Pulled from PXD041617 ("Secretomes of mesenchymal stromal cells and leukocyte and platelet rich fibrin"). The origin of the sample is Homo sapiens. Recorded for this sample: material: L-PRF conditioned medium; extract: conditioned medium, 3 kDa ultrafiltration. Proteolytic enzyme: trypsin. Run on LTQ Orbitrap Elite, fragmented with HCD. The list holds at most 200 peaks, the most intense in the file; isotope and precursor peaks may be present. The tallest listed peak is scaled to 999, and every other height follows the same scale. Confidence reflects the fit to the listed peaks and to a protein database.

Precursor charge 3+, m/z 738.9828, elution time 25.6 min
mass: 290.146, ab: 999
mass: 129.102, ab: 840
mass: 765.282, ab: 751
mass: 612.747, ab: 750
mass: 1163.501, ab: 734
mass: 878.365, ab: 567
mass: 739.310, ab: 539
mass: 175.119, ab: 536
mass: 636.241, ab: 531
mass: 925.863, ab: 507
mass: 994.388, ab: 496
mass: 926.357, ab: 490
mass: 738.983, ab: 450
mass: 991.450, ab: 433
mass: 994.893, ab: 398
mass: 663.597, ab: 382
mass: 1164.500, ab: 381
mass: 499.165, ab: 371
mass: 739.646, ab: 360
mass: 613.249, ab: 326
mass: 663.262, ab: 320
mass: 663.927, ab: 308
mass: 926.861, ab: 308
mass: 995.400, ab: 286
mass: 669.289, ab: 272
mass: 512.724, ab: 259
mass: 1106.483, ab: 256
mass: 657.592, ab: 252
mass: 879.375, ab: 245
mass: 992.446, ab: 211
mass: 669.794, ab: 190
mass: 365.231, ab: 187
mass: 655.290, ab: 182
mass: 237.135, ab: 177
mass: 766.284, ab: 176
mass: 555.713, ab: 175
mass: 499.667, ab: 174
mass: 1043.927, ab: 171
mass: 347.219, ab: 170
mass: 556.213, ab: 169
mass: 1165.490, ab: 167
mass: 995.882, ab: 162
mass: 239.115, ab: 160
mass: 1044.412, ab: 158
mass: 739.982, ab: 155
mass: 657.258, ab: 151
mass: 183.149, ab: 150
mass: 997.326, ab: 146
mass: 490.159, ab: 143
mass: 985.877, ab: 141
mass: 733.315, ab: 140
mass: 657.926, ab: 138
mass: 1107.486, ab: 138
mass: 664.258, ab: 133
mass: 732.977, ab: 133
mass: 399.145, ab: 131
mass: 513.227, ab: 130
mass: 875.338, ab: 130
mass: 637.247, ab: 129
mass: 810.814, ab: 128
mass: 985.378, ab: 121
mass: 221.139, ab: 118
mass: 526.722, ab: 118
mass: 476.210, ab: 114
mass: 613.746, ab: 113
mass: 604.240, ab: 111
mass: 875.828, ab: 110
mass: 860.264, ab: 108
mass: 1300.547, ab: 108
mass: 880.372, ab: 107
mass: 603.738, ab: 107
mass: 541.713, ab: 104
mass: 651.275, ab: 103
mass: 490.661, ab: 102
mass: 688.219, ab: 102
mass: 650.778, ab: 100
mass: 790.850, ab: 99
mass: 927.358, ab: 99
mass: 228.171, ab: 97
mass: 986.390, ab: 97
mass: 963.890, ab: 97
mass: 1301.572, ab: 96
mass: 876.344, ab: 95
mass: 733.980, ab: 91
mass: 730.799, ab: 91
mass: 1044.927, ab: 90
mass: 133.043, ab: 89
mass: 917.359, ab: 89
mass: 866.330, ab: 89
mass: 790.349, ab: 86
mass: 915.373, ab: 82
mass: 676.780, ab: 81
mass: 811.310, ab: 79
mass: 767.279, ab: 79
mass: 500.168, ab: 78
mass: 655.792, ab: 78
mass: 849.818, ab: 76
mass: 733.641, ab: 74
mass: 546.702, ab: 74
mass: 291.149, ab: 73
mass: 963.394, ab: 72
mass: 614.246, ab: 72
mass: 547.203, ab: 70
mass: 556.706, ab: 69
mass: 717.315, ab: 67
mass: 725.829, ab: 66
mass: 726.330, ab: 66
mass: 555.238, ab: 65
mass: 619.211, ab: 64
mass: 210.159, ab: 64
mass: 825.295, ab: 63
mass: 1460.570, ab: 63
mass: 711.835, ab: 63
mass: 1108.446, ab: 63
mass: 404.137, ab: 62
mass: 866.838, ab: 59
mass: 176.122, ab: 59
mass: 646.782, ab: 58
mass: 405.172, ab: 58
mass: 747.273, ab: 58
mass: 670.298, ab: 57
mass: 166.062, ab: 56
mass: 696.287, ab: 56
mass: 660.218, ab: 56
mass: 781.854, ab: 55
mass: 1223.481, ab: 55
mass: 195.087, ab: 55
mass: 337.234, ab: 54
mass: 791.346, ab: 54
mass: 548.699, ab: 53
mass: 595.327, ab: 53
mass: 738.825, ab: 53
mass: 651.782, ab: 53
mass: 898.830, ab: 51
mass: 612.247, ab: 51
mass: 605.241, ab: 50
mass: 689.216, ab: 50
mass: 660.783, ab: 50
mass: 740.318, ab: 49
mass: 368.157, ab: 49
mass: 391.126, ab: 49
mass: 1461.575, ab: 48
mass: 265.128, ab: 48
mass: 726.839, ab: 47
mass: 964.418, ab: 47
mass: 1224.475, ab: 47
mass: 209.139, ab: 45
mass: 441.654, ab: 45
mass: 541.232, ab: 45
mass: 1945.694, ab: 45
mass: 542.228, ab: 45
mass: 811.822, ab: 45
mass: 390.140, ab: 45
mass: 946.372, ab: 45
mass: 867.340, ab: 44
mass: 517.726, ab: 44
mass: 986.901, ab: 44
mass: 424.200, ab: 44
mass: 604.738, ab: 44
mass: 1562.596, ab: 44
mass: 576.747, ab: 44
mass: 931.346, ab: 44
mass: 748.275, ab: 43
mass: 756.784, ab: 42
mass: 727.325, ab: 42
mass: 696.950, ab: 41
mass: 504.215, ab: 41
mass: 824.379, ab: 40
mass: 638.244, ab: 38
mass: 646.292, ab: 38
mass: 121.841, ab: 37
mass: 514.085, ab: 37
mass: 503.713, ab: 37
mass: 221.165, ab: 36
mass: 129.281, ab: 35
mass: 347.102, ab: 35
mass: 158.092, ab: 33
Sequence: KVHTEC[+57.0215]C[+57.0215]HGDLLEC[+57.0215]ADDR (99%)
PTMs: carbamidomethylation on C6, carbamidomethylation on C7 and carbamidomethylation on C14
Molecular formula: C87H139N29O33S3
Theoretical neutral mass: 2213.9252 Da
Precursor mass error: +0.6 ppm
Matched intensity: 66%
Cleavages seen: 17 of 17
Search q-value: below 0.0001
Source protein: Albumin (ALB, P02768)
Neutral mass: 2213.927 Da
Termini: one end was not made by the enzyme
Residues whose order the peaks leave open: none
Labelled peaks: y1 = 175.119 | y2 = 290.146 | y3 = 405.172 | y4 = 476.210 | y5 = 636.241 | y6 = 765.282 | y7 = 878.365 | y8 = 991.450 | y9 = 1106.483 | y10 = 1163.501 | y11 = 1300.547 | y11++ = 650.778 | y12 = 1460.570 | y12++ = 730.799 | y13++ = 810.814 | y14++ = 875.338 | y15++ = 925.863 | y16++ = 994.388 | y16+++ = 663.262 | y17++ = 1043.927 | y17+++ = 696.287 | b2 = 228.171 | b3 = 365.231 | b5 = 595.327 | b7 = 915.373 | b8++ = 526.722 | b9++ = 555.238 | b10++ = 612.747 | b11++ = 669.289 | b12++ = 725.829 | b13++ = 790.349 | b16++ = 963.394 | y1-NH3 = 158.092 | y5-NH3 = 619.211 | y6-H2O = 747.273 | y14-H2O++ = 866.330 | y15-NH3++ = 917.359 | y16-H2O++ = 985.378 | b2-H2O = 210.159 | b3-H2O = 347.219 | b8-H2O++ = 517.726 | b10-H2O++ = 603.738 | b10-NH3++ = 604.240 | b11-NH3++ = 660.783 | b12-NH3++ = 717.315 | a3 = 337.234 | parent-H2O+++ = 732.977 | parent+++ = 738.983 | int HG = 195.087 | int VH-CO = 209.139 | int VH = 237.135 | int HT = 239.115 | int C[+57.0215]AD = 347.102 | int HTE = 368.157 | int TEC[+57.0215] = 391.126 | immonium C(cam) = 133.043 | y1 iso1 = 176.122 | y2 iso1 = 291.149 | b10-NH3++ iso1 = 604.738 | b10-NH3++ iso2 = 605.241 | b10++ iso1 = 613.249 | b10++ iso2 = 613.746 | b10++ iso3 = 614.246 | y5 iso1 = 637.247 | y11++ iso1 = 651.275 | y11++ iso2 = 651.782 | y16+++ iso1 = 663.597 | y16+++ iso2 = 663.927 | y16+++ iso3 = 664.258 | b11++ iso1 = 669.794 | b11++ iso2 = 670.298 | b12++ iso1 = 726.330 | parent-H2O+++ iso1 = 733.315 | y6-H2O iso1 = 748.275 | y6 iso1 = 766.284 | b13++ iso1 = 790.850 | b13++ iso2 = 791.346 | y13++ iso1 = 811.310 | y14-H2O++ iso1 = 866.838 | y14-H2O++ iso2 = 867.340 | y7 iso1 = 879.375 | y7 iso2 = 880.372 | y15++ iso1 = 926.357 | y15++ iso2 = 926.861 | y15++ iso3 = 927.358 | b16++ iso1 = 963.890 | y16-H2O++ iso1 = 985.877 | y8 iso1 = 992.446 | y16++ iso1 = 994.893 | y16++ iso2 = 995.400 | y9 iso1 = 1107.486 | y10 iso1 = 1164.500 | y12 iso1 = 1461.575